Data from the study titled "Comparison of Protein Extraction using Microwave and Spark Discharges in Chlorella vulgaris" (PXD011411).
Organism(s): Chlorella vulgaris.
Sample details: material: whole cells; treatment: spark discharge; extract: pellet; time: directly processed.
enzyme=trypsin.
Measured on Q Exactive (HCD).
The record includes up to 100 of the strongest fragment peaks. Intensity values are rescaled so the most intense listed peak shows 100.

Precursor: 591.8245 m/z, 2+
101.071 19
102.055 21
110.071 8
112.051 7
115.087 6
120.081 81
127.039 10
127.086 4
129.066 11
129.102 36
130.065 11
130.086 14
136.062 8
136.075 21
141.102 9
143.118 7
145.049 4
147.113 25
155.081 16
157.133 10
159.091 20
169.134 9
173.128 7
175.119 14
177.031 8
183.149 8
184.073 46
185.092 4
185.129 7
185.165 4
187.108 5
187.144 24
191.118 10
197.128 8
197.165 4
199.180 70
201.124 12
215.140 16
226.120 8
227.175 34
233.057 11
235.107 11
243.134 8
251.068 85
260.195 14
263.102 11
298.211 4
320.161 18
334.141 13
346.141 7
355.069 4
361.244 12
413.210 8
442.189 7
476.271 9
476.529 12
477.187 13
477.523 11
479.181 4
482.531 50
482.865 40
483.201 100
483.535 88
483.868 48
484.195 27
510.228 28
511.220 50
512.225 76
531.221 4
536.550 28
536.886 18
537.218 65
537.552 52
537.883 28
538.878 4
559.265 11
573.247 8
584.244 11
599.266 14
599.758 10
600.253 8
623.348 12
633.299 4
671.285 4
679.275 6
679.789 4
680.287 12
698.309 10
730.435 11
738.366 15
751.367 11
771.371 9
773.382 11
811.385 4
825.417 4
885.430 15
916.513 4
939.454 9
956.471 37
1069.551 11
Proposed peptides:
  ILAFDFDTLK, probability 99%
Mods: none
Elemental formula: C57H87N11O16
Mass error: +1.0 ppm
Share of listed intensity explained: 20%
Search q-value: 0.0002
Measured neutral mass: 1181.634 Da
Assigned peaks: 120.081 [F immonium]; 129.102 [y1-H2O]; 130.086 [y1-NH3]; 147.113 [y1]; 199.180 [a2]; 227.175 [b2]; 260.195 [y2]; 298.211 [b3]; 361.244 [y3]; 476.271 [y4]; 738.366 [y6]; 885.430 [y7]; 956.471 [y8]; 1069.551 [y9]